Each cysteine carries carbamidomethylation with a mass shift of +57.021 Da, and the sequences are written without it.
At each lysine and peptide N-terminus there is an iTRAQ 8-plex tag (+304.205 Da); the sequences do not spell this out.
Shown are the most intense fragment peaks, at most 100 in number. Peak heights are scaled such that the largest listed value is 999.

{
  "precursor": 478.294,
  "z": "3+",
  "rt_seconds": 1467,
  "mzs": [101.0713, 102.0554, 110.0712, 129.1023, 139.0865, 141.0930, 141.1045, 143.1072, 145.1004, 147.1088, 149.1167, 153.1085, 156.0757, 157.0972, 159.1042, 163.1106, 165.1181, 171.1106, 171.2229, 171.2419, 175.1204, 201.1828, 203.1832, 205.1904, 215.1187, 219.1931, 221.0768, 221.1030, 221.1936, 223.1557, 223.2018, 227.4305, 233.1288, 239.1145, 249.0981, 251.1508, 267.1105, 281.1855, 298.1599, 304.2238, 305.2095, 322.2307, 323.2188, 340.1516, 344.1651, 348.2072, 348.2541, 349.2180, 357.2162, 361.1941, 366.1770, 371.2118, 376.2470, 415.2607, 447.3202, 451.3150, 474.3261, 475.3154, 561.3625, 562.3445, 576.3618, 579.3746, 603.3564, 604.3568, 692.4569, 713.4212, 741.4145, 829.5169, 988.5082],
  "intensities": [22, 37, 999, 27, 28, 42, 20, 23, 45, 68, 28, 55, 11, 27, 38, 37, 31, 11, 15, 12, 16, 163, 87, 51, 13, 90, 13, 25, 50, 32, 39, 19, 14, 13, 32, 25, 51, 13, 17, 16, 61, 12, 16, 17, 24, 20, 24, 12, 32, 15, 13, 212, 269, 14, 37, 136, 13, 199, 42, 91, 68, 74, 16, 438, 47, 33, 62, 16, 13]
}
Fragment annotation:
451.32,y1 +K
579.37,y2 +Q
692.46,y3 +I
829.52,y4 +H
415.26,y4^2
376.25,b1 +A
475.32,b2 +V
604.36,b3 +E
741.41,b4 +H
371.21,b4^2
561.36,y2-18
562.34,y2-17
348.25,a1
447.32,a2
576.36,a3
713.42,a4
223.16,int(HI-28)
251.15,int(HI)
366.18,int(VEH)
101.07,Q immonium
102.06,E immonium
110.07,H immonium
305.21,tag ion
Putative IDs:
1. AVEHIQK (confidence 99%)
Modifications: only the fixed ones
Calculated monoisotopic mass: 1431.8659 Da
Backbone bonds with an ion: 6 of 6
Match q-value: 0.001
Observed mass: 1431.860 Da

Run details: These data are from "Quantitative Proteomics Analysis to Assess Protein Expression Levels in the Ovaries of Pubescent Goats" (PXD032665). The sample was sourced from Capra hircus. Experimental condition: strain: Anhui white goat; material: ovary; itraq mix: prepubertal and pubertal ovaries. Proteins were subjected to digestion with trypsin. Tandem mass spectra were obtained on Q Exactive HF.